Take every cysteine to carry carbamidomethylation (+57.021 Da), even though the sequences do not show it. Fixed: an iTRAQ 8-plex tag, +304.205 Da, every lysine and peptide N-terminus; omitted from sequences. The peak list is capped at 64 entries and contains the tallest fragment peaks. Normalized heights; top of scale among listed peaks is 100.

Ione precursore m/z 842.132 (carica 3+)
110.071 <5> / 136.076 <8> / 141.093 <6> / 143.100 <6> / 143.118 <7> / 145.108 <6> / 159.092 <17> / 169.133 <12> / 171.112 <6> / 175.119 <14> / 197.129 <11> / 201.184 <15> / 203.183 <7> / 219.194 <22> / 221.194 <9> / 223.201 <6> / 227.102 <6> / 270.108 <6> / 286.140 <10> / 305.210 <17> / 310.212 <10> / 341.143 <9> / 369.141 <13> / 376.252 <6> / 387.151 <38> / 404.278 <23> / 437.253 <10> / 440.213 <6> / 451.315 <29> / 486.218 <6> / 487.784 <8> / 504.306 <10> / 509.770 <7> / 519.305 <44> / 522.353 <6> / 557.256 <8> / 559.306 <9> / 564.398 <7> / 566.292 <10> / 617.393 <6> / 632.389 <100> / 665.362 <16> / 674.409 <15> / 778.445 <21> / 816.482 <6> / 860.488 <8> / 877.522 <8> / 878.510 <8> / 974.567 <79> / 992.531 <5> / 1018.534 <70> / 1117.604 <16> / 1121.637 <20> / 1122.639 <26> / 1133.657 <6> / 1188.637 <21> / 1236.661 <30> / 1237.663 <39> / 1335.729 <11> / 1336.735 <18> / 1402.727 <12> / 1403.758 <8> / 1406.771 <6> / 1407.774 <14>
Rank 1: M(+15.99)KFSFAAVSAALTIASVDA
Confidence in the match: 30%
Measured neutral mass: 2523.374 Da
Matched peaks: 286.14 -> y3-H2O+, 305.21 -> tag ion, 860.49 -> y9+, 1018.53 -> y11+, 1117.60 -> y12+, 1188.64 -> y13+, 1336.74 -> b6+, 1406.77 -> y15+, 1407.77 -> b7+

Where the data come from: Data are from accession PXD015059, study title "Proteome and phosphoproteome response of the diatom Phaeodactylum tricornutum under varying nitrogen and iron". Sample from Phaeodactylum tricornutum. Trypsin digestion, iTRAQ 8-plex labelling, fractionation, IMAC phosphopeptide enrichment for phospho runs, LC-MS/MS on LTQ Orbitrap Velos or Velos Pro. The sample: material: cells. Digest: trypsin. Run on LTQ Orbitrap Velos.